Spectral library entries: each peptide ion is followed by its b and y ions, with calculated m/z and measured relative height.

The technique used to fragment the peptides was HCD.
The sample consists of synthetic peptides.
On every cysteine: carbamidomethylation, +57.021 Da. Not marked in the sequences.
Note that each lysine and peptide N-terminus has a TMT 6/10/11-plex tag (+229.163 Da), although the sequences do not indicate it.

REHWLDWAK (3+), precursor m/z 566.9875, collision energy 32
	[258.161 3] b(2)++
	[326.690 6] b(3)++
	[376.276 15] y(1)
	[386.271 2] b(1)
	[419.730 14] b(4)++
	[447.313 20] y(2)
	[476.272 16] b(5)++
	[515.314 3] b(2)
	[533.785 100] b(6)++
	[592.824 3] y(7)++
	[626.825 7] b(7)++
	[633.392 49] y(3)
	[652.373 6] b(3)
	[662.343 4] b(8)++
	[748.419 24] y(4)
	[838.452 2] b(4)
	[861.503 10] y(5)
	[951.536 1] b(5)
	[1047.583 2] y(6)
	[1066.563 5] b(6)

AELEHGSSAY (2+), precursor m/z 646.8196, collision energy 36
	[182.081 6] y(1)
	[253.118 4] y(2)
	[301.207 2] b(1)
	[405.221 48] b(5)++
	[430.250 15] b(2)
	[433.732 40] b(6)++
	[477.248 24] b(7)++
	[520.764 12] b(8)++
	[543.334 18] b(3)
	[556.283 4] b(9)++
	[621.263 4] y(6)
	[672.377 100] b(4)
	[809.435 12] b(5)
	[866.457 4] b(6)
	[953.489 1] b(7)

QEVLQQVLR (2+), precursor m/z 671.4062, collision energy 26
	[175.119 100] y(1)
	[288.203 7] y(2)
	[358.229 59] b(1)
	[387.271 8] y(3)
	[487.271 64] b(2)
	[515.330 10] y(4)
	[586.340 48] b(3)
	[643.389 22] y(5)
	[699.424 51] b(4)
	[756.473 37] y(6)
	[827.482 39] b(5)
	[855.541 58] y(7)
	[955.541 50] b(6)
	[984.584 68] y(8)
	[1054.609 58] b(7)
	[1167.693 57] b(8)

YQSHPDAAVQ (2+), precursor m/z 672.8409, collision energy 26
	[147.076 5] y(1)
	[246.145 4] y(2)
	[479.235 9] b(6)++
	[514.754 22] b(7)++
	[550.272 94] b(8)++
	[599.806 100] b(9)++
	[600.299 32] y(6)
	[608.324 3] b(3)
	[745.383 21] b(4)
	[957.463 2] b(6)
	[1028.500 2] b(7)
	[1099.537 5] b(8)
	[1198.605 3] b(9)

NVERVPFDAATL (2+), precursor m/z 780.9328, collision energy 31
	[132.102 1] y(1)
	[233.150 9] y(2)
	[344.213 5] b(1)
	[443.282 2] b(2)
	[462.777 1] b(6)++
	[536.311 3] b(7)++
	[572.324 4] b(3)
	[593.825 100] b(8)++
	[629.343 16] b(9)++
	[664.862 33] b(10)++
	[715.385 29] b(11)++
	[728.425 3] b(4)
	[734.372 3] y(7)
	[827.494 4] b(5)
	[989.541 2] y(9)
	[1118.584 2] y(10)
	[1186.642 2] b(8)
	[1217.652 2] y(11)
	[1257.679 2] b(9)
	[1328.716 3] b(10)

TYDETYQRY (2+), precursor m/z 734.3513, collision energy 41
	[182.081 12] y(1)
	[331.218 40] b(1)
	[338.182 10] y(2)
	[466.241 8] y(3)
	[494.281 12] b(2)
	[609.308 100] b(3)
	[730.352 24] y(5)
	[738.351 85] b(4)
	[839.398 59] b(5)
	[859.394 54] y(6)
	[1002.462 14] b(6)
	[1137.485 15] y(8)

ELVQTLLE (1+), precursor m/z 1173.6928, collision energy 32
	[261.145 1] y(2)
	[359.213 38] b(1)
	[472.297 75] b(2)
	[571.365 91] b(3)
	[699.424 93] b(4)
	[800.472 100] b(5)
	[913.556 84] b(6)
	[1026.640 54] b(7)

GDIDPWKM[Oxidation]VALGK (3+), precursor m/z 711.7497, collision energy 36
	[287.192 2] b(1)
	[376.276 6] y(1)
	[402.219 16] b(2)
	[433.297 12] y(2)
	[515.303 4] b(3)
	[546.381 9] y(3)
	[610.894 3] y(7)++
	[617.418 15] y(4)
	[630.330 100] b(4)
	[635.863 14] b(7)++
	[703.933 1] y(8)++
	[709.381 4] b(8)++
	[716.487 7] y(5)
	[752.460 35] y(9)++
	[758.915 3] b(9)++
	[794.434 3] b(10)++
	[809.973 1] y(10)++
	[850.976 2] b(11)++
	[863.522 3] y(6)
	[866.515 3] y(11)++
	[879.487 1] b(12)++
	[913.462 3] b(6)

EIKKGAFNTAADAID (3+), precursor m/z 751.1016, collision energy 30
	[247.129 20] y(2)
	[657.939 7] b(6)++
	[731.473 3] b(7)++
	[788.495 10] b(8)++
	[839.019 13] b(9)++
	[874.537 20] b(10)++
	[910.056 20] b(11)++
	[967.569 90] b(12)++
	[1003.088 100] b(13)++

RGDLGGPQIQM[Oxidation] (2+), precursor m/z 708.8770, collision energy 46
	[166.053 30] y(1)
	[294.112 3] y(2)
	[364.716 22] b(5)++
	[386.271 22] b(1)
	[393.227 54] b(6)++
	[441.753 58] b(7)++
	[443.293 10] b(2)
	[505.783 47] b(8)++
	[558.320 70] b(3)
	[562.325 4] b(9)++
	[671.404 11] b(4)
	[728.425 31] b(5)
	[785.447 100] b(6)
	[882.500 33] b(7)
	[1010.558 33] b(8)

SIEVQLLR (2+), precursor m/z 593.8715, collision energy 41
	[175.119 86] y(1)
	[288.203 9] y(2)
	[317.202 27] b(1)
	[401.287 6] y(3)
	[430.286 21] b(2)
	[529.346 6] y(4)
	[559.329 100] b(3)
	[628.414 26] y(5)
	[658.397 59] b(4)
	[757.457 10] y(6)
	[786.456 68] b(5)
	[870.541 10] y(7)
	[899.540 14] b(6)

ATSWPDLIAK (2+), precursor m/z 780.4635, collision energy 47
	[301.207 100] b(1)
	[376.276 57] y(1)
	[402.255 89] b(2)
	[443.284 5] y(6)++
	[447.313 67] y(2)
	[489.287 100] b(3)
	[560.397 20] y(3)
	[630.363 2] y(9)++
	[673.481 18] y(4)
	[675.366 21] b(4)
	[788.508 5] y(5)
	[885.561 13] y(6)
	[887.446 30] b(6)
	[1000.530 4] b(7)
	[1113.614 2] b(8)

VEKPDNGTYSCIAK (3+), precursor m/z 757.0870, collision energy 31
	[329.239 8] b(1)
	[376.276 18] y(1)
	[408.273 16] b(3)++
	[447.313 26] y(2)
	[458.281 7] b(2)
	[514.313 100] b(5)++
	[560.397 12] y(3)
	[571.335 9] b(6)++
	[599.845 6] b(7)++
	[650.369 24] b(8)++
	[720.428 12] y(4)
	[727.861 5] y(11)++
	[731.901 20] b(9)++
	[775.417 13] b(10)++
	[807.460 21] y(5)
	[815.539 4] b(3)
	[855.432 16] b(11)++
	[906.490 10] y(12)++
	[911.974 12] b(12)++
	[947.493 12] b(13)++
	[970.523 11] y(6)
	[971.011 14] y(13)++
	[1027.619 2] b(5)
	[1071.571 5] y(7)
	[1128.592 5] y(8)
	[1198.683 1] b(7)
	[1242.635 37] y(9)
	[1454.715 7] y(11)

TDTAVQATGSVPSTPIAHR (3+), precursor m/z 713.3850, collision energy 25
	[175.119 2] y(1)
	[312.178 1] y(2)
	[383.215 1] y(3)
	[439.746 28] y(8)++
	[489.280 3] y(9)++
	[561.307 2] y(11)++
	[593.352 7] y(5)
	[611.831 2] y(12)++
	[618.330 10] b(4)
	[647.349 1] y(13)++
	[694.399 2] y(6)
	[711.378 1] y(14)++
	[717.398 16] b(5)
	[781.432 3] y(7)
	[845.457 8] b(6)
	[878.484 100] y(8)
	[916.494 10] b(7)
	[977.553 4] y(9)
	[982.518 1] b(18)++
	[1017.541 3] b(8)
	[1064.585 4] y(10)
	[1074.563 1] b(9)
	[1121.606 7] y(11)
	[1161.595 5] b(10)
	[1222.654 4] y(12)
	[1260.663 9] b(11)
	[1293.691 2] y(13)